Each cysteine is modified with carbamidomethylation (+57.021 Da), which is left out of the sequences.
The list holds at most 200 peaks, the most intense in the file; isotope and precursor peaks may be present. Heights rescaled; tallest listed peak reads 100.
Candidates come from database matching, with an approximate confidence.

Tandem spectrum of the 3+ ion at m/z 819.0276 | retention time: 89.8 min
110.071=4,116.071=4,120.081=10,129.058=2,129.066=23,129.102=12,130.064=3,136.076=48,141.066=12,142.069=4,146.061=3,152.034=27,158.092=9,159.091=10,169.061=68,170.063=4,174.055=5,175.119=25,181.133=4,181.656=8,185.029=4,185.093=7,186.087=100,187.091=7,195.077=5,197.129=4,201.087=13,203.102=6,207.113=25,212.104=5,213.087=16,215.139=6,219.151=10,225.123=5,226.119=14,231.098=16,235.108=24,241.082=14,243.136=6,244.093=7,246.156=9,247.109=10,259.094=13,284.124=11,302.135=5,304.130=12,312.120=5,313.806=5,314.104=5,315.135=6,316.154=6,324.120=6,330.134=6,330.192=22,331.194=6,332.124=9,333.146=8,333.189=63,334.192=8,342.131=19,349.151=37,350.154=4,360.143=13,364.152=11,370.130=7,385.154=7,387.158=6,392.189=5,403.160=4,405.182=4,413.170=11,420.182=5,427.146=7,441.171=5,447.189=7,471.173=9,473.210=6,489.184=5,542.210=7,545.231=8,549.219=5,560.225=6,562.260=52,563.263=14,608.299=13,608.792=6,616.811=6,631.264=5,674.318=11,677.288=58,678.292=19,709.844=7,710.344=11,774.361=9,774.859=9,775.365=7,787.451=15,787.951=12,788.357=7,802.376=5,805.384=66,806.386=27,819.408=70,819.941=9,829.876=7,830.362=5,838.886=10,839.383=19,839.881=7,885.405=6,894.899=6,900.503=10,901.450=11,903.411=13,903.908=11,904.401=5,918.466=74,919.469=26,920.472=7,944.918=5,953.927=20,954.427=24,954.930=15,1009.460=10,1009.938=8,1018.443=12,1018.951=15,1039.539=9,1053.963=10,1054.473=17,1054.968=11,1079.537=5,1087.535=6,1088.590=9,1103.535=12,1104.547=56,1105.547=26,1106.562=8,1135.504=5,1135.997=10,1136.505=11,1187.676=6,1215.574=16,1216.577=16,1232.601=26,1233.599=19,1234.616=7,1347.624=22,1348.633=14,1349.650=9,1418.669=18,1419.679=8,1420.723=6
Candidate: GQYAETEEEADQWLKDNDSAR
Chance of being right: 99%
Alternatives: none in contention
Calculated mass: 2454.0571 Da; Intensity explained: 71%; Protein: Probable succinate dehydrogenase [iron-sulfur subunit] (Succinic dehydrogenase) (Rv0248c, O53670); Position in protein: 294-314; Order not shown by the fragments: G1-Q2, N17-D18
Marked peaks: 186.087 = b2 | 918.466 = y8 | 169.061 = b2-NH3 | 805.384 = y7 | 333.189 = y3 | 677.288 = y6 | 1104.547 = y9 | 562.260 = y5 | 136.076 = immonium Y | 349.151 = b3 | 806.386 = y7 isotope | 1232.601 = y10 | 919.469 = y8 isotope | 1105.547 = y9 isotope | 175.119 = y1 | 207.113 = int. YA-CO | 954.427 = y16^2 isotope | 235.108 = int. YA | 1347.624 = y11 | 953.927 = y16^2 | 342.131 = int. ETE-H2O | 1233.599 = y10 isotope | 678.292 = y6 isotope | 839.383 = y14^2 isotope | 1418.669 = y12 | 1054.473 = y18^2 isotope | 231.098 = int. ET | 213.087 = int. ET-H2O | 1215.574 = y10-NH3 | 1216.577 = y10-NH3 isotope | 954.930 = y16^2 2nd isotope | 1018.951 = y17^2 isotope | 1348.633 = y11 isotope | 241.082 = int. EE-H2O | 563.263 = y5 isotope | 903.411 = y15^2 | 608.299 = y10-NH3^2 | 259.094 = int. EE | 360.143 = int. ETE | 201.087 = int. AE | 1018.443 = y17^2 | 284.124 = int. AET-H2O | 901.450 = y8-NH3 | 364.152 = int. YAE | 1054.968 = y18^2 2nd isotope | 674.318 = y11^2 | 903.908 = y15^2 isotope | 710.344 = y12^2 isotope | 1136.505 = y19^2 2nd isotope | 159.091 = immonium W | 838.886 = y14^2 | 1135.997 = y19^2 isotope | 1053.963 = y18^2 | 246.156 = y2 | 774.859 = y13^2 isotope | 158.092 = a2 | 774.361 = y13^2 | 332.124 = b3-NH3 | 1009.938 = y17-NH3^2 | 1419.679 = y12 isotope | 334.192 = y3 isotope | 545.231 = y5-NH3 | 829.876 = y14-H2O^2 | 775.365 = y13^2 2nd isotope | 788.357 = y7-NH3 | 839.881 = y14^2 2nd isotope | 244.093 = int. DQ | 920.472 = y8 2nd isotope | 709.844 = y12^2 | 187.091 = b2 isotope | 894.899 = y15-NH3^2 | 203.102 = int. ET-CO | 616.811 = y10^2 | 420.182 = b4 | 1135.504 = y19^2 | 944.918 = y16-H2O^2 | 830.362 = y14-NH3^2 | 302.135 = int. AET | 489.184 = int. ETEE | 170.063 = b2-NH3 isotope | 350.154 = b3 isotope | 403.160 = b4-NH3

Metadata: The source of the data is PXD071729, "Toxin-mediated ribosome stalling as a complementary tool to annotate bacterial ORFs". The analysed material came from Mycobacterium tuberculosis H37Rv. Protease used: trypsin. Instrument for these spectra: Orbitrap Eclipse.